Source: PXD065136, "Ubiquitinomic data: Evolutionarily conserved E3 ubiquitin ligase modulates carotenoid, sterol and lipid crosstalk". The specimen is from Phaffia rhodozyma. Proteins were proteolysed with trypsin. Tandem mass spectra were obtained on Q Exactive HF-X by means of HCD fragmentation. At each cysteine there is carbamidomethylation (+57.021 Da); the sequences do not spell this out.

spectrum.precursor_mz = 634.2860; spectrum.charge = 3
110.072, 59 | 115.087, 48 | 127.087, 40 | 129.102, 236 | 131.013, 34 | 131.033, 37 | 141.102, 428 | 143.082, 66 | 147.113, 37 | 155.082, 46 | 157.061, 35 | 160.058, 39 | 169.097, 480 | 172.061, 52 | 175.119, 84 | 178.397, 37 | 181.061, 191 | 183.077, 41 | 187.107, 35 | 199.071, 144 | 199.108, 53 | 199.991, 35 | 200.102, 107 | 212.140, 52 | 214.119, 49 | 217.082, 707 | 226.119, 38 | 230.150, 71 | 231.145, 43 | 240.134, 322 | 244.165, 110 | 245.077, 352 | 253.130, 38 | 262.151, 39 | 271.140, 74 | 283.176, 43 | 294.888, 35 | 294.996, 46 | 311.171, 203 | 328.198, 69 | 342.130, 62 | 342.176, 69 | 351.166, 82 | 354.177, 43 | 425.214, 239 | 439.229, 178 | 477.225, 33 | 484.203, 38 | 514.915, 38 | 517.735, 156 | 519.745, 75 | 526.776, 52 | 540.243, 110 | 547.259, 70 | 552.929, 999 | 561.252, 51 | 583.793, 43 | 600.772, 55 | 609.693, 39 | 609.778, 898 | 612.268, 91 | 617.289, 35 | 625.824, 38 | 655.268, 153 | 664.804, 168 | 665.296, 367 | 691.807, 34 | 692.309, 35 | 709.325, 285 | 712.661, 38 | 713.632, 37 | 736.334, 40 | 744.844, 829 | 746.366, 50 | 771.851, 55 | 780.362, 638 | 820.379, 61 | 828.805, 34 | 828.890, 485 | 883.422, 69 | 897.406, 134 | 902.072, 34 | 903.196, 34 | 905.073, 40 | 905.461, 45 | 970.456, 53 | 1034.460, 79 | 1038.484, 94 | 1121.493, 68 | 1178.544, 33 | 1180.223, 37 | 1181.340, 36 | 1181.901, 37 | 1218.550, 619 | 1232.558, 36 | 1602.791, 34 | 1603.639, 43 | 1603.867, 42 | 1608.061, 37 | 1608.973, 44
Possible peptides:
1) DEPAAAQPSHK(gg)DDYSR (firm)
PTMs: a diglycine remnant of ubiquitin on K11
Molecular formula: C78H117N25O31
Calculated monoisotopic mass: 1899.8347 Da
Explained intensity: 68%
Bond coverage: 13 of 15
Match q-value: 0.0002
Protein: Related to transformer-2 protein homolog (A0A0F7SMX7)
Position in protein: 11-26
Taxon: Phaffia rhodozyma
Observed mass: 1899.836 Da
Identified fragments: 110.072 -> imm. H | 115.087 -> int(AA-28) | 141.102 -> int(PA-28) | 143.082 -> int(AA) | 169.097 -> int(PA) | 175.119 -> y1 | 200.102 -> int(AQ) | 214.119 -> int(AAA) | 217.082 -> a2 | 226.119 -> int(QP) | 240.134 -> int(PAA) | 245.077 -> b2 | 262.151 -> y2 | 271.140 -> int(AAQ) | 311.171 -> int(PAAA) | 342.130 -> b3 | 342.176 -> int(AAAQ) | 425.214 -> y3 | 439.229 -> int(PAAAQ) | 484.203 -> b5 | 517.735 -> y7(2+) | 540.243 -> y4 | 552.929 -> y14(3+) | 561.252 -> y8(2+) | 600.772 -> y9-18(2+) | 609.778 -> y9(2+) | 655.268 -> y5 | 664.804 -> y10-18(2+) | 709.325 -> y11(2+) | 736.334 -> y12-17(2+) | 744.844 -> y12(2+) | 771.851 -> y13-17(2+) | 820.379 -> y14-17(2+) | 828.890 -> y14(2+) | 897.406 -> y6 | 1034.460 -> y7 | 1121.493 -> y8 | 1218.550 -> y9